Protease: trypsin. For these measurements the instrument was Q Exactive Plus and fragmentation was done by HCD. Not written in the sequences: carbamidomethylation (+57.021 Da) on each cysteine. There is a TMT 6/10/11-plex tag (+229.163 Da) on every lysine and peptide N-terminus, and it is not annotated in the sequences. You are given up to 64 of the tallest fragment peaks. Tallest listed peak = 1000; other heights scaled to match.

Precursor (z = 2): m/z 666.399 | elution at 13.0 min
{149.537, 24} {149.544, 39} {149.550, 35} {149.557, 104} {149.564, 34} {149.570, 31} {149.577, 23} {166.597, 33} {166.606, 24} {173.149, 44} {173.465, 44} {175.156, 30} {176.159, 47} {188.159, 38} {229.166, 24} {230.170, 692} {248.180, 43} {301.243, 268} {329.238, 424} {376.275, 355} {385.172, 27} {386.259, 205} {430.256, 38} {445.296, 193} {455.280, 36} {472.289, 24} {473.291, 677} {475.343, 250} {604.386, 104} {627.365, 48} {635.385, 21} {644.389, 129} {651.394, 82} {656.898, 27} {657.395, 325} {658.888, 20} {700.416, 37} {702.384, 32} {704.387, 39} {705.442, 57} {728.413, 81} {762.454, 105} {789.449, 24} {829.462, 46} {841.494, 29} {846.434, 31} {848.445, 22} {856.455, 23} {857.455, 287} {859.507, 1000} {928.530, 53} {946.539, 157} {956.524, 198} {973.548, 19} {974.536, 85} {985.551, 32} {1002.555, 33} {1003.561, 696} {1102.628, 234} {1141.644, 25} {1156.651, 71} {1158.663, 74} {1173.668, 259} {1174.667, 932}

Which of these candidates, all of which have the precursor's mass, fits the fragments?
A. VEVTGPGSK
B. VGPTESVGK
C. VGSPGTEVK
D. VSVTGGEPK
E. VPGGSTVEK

C
The b and y ion matches total 4 for A, 6 for B, 15 for C, 4 for D and 8 for E.

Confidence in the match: very high
Assigned peaks: 230.170 cleaved tag, 301.243 a1, 329.238 b1, 376.275 y1, 385.172 int(PGTE), 386.259 b2, 430.256 y6²⁺, 445.296 a3, 455.280 b3-H2O, 473.291 b3, 475.343 y2, 604.386 y3, 627.365 b5, 657.395 parent-H2O²⁺, 700.416 a6, 728.413 b6, 762.454 y5, 829.462 a7, 841.494 y6-H2O, 857.455 b7, 859.507 y6, 928.530 y7-H2O, 946.539 y7, 956.524 b8, 985.551 y8-H2O, 1003.561 y8